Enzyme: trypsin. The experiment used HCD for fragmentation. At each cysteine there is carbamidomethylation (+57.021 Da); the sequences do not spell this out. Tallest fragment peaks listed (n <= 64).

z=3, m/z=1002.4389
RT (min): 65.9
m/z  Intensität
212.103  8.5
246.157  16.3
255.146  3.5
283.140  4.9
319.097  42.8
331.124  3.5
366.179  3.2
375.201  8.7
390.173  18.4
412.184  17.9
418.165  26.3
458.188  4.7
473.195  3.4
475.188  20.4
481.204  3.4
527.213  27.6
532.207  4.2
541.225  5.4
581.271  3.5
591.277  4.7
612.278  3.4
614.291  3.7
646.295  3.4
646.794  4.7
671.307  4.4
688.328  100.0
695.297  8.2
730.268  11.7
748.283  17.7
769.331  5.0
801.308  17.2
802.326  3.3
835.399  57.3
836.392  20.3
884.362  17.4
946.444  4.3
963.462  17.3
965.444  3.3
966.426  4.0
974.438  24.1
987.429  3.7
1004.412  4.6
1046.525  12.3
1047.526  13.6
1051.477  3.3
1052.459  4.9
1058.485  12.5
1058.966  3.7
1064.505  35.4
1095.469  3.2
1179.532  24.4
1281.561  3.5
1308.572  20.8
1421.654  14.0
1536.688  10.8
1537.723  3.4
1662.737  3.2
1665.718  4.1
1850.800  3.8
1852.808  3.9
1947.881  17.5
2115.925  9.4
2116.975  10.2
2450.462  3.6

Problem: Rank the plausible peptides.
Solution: (+42.01)-M(+15.99)EVGGDTAAPAPGGAEDLEDTQFPSEEAR, very high

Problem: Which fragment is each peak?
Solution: PGG internal at 212.103 | y2 at 246.157 | APGG internal at 283.140 | b2 at 319.097 | GGDT internal at 331.124 | y3 at 375.201 | a3 at 390.173 | PGGAE internal at 412.184 | b3 at 418.165 | b4 at 475.188 | PGGAED internal at 527.213 | b5 at 532.207 | y10-H2O(2+) at 581.271 | y5 at 591.277 | y6-NH3 at 671.307 | y6 at 688.328 | b7-H2O at 730.268 | b7 at 748.283 | b8-H2O at 801.308 | y7 at 835.399 | y8-NH3 at 946.444 | y8 at 963.462 | y18-H2O(2+) at 965.444 | y18(2+) at 974.438 | y20(2+) at 1058.485 | y9 at 1064.505 | y10 at 1179.532 | y11 at 1308.572 | y12 at 1421.654 | y13 at 1536.688 | y14 at 1665.718 | y17 at 1850.800 | y18 at 1947.881 | y20 at 2115.925

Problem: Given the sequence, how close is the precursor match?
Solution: The computed m/z is 1002.4366; the error is therefore +2.3 ppm.

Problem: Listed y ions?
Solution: y2, y3, y5, y6, y7, y8, y9, y10, y11, y12, y13, y14, y17, y18 and y20.

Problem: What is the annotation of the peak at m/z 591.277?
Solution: m/z 591.277, ion y5, the last 5 residues (SEEAR), charge 1+.